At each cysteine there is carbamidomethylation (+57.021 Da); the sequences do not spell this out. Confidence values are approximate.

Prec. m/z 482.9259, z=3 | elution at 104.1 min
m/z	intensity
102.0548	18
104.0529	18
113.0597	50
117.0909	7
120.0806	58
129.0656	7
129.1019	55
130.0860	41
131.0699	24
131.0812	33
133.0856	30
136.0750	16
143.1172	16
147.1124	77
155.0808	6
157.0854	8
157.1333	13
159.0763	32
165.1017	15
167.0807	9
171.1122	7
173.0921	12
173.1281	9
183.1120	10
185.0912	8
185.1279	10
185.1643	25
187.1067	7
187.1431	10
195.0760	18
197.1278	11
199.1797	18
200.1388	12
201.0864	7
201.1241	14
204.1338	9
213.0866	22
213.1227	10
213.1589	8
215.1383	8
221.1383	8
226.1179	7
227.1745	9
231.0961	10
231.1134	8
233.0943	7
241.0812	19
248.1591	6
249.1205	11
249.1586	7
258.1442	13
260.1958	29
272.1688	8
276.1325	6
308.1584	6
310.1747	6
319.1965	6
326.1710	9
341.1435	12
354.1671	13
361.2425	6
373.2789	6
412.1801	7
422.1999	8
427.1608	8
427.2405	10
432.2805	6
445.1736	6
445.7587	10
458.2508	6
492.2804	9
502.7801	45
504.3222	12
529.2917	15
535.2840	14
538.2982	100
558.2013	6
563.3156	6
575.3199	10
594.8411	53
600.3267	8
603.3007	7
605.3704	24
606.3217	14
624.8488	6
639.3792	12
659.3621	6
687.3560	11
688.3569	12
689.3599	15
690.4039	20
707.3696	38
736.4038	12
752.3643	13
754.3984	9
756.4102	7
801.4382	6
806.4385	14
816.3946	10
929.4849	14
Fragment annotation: a1 at 102.05; M immonium at 104.05; y1-H2O at 129.10; y1-NH3 at 130.09; y1 at 147.11; a2 at 231.10; b2-H2O at 241.08; y2 at 260.20; b3-H2O at 354.17; y3 at 361.24; y7 2+ at 445.76; y4 at 492.28; y8 2+ at 502.78; y9-H2O 2+ at 529.29; y9 2+ at 538.30; y10 2+ at 594.84; y5 at 605.37; y11 2+ at 659.36
Proposed sequence: EELANERLMTLK
Match confidence: 99%
Modifications: none
Molecular formula: C61H107N17O21S
Theoretical neutral mass: 1445.7548 Da
Precursor error: +0.7 ppm
Protein: Adenosine deaminase 2 (ADA2, Q9NZK5)
Organism: Homo sapiens
Neutral mass: 1445.756 Da
Residues whose order the peaks leave open: E6-R7

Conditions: Organism of origin: Homo sapiens. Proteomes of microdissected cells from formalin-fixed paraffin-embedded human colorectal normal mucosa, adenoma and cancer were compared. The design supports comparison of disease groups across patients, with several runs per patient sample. Conditions of this sample: material: colorectal tissue, microdissected cells (FFPE); clinical group: normal mucosa. Enzyme: trypsin. The technique used to fragment the peptides was HCD.